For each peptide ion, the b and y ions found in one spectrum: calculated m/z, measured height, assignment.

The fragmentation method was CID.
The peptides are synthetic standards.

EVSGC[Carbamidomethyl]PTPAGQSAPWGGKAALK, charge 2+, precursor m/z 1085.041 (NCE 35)
402.271 6 y(4)
530.366 4 y(5)
533.202 2 b(5)
587.388 6 y(6)
630.255 4 b(6)
635.849 4 y(13)^2
644.409 24 y(7)
671.367 14 y(14)^2
719.894 16 y(15)^2
731.303 14 b(7)
770.418 6 y(16)^2
818.944 31 y(17)^2
828.356 12 b(8)
830.488 6 y(8)
884.410 10 b(18)^2
898.959 16 y(18)^2
899.393 12 b(9)
919.928 14 b(19)^2
927.541 100 y(9)
955.447 12 b(20)^2
956.414 14 b(10)
970.986 76 y(20)^2
998.578 47 y(10)
1011.989 20 b(21)^2
1020.520 73 y(21)^2
1171.505 6 b(12)
1213.669 8 y(12)
1242.542 16 b(13)
1270.690 27 y(13)
1341.727 8 y(14)
1438.780 94 y(15)
1525.674 6 b(15)
1539.828 14 y(16)
1582.695 4 b(16)
1636.881 39 y(17)
1767.812 8 b(18)
1838.849 4 b(19)

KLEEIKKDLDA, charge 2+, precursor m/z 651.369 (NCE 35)
205.082 1 y(2)
242.186 3 b(2)
318.166 1 y(3)
371.229 3 b(3)
435.276 2 b(7)^2
466.258 2 y(8)^2
492.790 4 b(8)^2
500.271 3 b(4)
530.780 7 y(9)^2
549.332 25 b(9)^2
561.288 11 y(5)
587.322 28 y(10)^2
606.845 100 b(10)^2
613.356 10 b(5)
689.383 12 y(6)
741.451 10 b(6)
802.467 10 y(7)
869.545 7 b(7)
931.509 9 y(8)
984.572 6 b(8)
1060.552 16 y(9)
1097.656 2 b(9)
1173.636 8 y(10)

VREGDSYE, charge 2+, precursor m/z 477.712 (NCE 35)
148.060 34 y(1)
256.177 8 b(2)
311.124 16 y(2)
385.219 8 b(3)
398.156 16 y(3)
404.185 20 b(7)^2
428.178 3 y(7)^2
442.241 8 b(4)
513.183 3 y(4)
557.268 20 b(5)
570.204 4 y(5)
644.300 20 b(6)
699.247 16 y(6)
807.363 100 b(7)

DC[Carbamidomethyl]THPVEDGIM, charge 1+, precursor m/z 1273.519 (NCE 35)
514.171 18 b(4)
611.224 14 b(5)
710.293 18 b(6)
760.355 40 y(7)
839.335 26 b(7)
897.413 8 y(8)
954.362 61 b(8)
998.461 6 y(9)
1011.384 29 b(9)
1124.468 100 b(10)
1158.492 19 y(10)

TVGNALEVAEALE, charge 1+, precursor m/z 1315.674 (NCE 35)
556.309 3 b(6)
631.330 2 y(6)
685.352 3 b(7)
760.372 3 y(7)
784.420 17 b(8)
855.457 26 b(9)
873.456 7 y(8)
944.494 3 y(9)
984.500 26 b(10)
1055.537 79 b(11)
1058.536 2 y(10)
1115.558 14 y(11)
1168.621 100 b(12)

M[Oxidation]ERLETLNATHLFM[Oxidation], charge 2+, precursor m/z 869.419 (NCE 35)
313.122 7 y(2)
426.206 8 y(3)
445.226 1 b(7)^2
481.742 1 y(8)^2
502.247 1 b(8)^2
532.266 2 y(9)^2
537.766 3 b(9)^2
546.270 2 b(4)
563.265 15 y(4)
588.290 4 b(10)^2
596.787 4 y(10)^2
653.329 3 y(11)^2
656.819 65 b(11)^2
664.312 11 y(5)
675.313 8 b(5)
713.361 100 b(12)^2
731.380 7 y(12)^2
735.349 11 y(6)
776.361 20 b(6)
786.896 97 b(13)^2
795.901 11 y(13)^2
849.392 13 y(7)
889.445 9 b(7)
962.476 4 y(8)
1003.488 11 b(8)
1063.524 9 y(9)
1074.525 16 b(9)
1175.573 28 b(10)
1305.651 2 y(11)
1312.631 16 b(11)
1425.715 10 b(12)